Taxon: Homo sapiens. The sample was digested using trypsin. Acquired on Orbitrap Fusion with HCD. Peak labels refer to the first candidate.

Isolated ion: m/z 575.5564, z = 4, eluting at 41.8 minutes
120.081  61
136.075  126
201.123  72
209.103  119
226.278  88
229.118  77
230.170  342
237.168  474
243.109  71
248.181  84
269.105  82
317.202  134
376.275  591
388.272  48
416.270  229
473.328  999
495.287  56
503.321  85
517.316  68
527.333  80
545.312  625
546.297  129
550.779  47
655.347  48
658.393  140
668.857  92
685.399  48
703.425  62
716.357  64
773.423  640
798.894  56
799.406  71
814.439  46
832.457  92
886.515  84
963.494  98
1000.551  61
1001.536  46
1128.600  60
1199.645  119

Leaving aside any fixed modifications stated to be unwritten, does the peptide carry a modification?
Yes, it carries a TMT 6/10/11-plex tag on the N-terminus and a TMT 6/10/11-plex tag on K16.

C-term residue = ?
K (lysine).

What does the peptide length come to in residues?
Its length is 16 residues.

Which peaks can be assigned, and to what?
* 376.275 = y_1 +K[+229.1629]
* 473.328 = y_2 +P
* 237.168 = y_2++
* 703.425 = y_4 +ET
* 832.457 = y_5 +E
* 963.494 = y_6 +M
* 550.779 = y_7++ +H
* 317.202 = b_1 +[+229.1629]-S
* 416.270 = b_2 +V
* 545.312 = b_3 +E
* 658.393 = b_4 +L
* 773.423 = b_5 +D
* 886.515 = b_6 +L
* 1000.551 = b_7 +N
* 1128.600 = b_8 +Q
* 1199.645 = b_9 +A
* 668.857 = b_10++ +H
* 798.894 = b_12++ +ME
* 685.399 = y_4-H2O
* 814.439 = y_5-H2O
* 388.272 = a_2
* 517.316 = a_3
* 201.123 = int(VE-CO)
* 209.103 = int(AH)
* 229.118 = int(VE)
* 243.109 = int(NQ)
* 269.105 = int(HM)
* 230.170 = intact tag

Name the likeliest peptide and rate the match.
[+229.1629]-SVELDLNQAHMEETPK[+229.1629] - very high

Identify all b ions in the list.
b1, b2, b3, b4, b5, b6, b7, b8, b9, b10 and b12.

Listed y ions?
y1, y2, y4, y5, y6 and y7.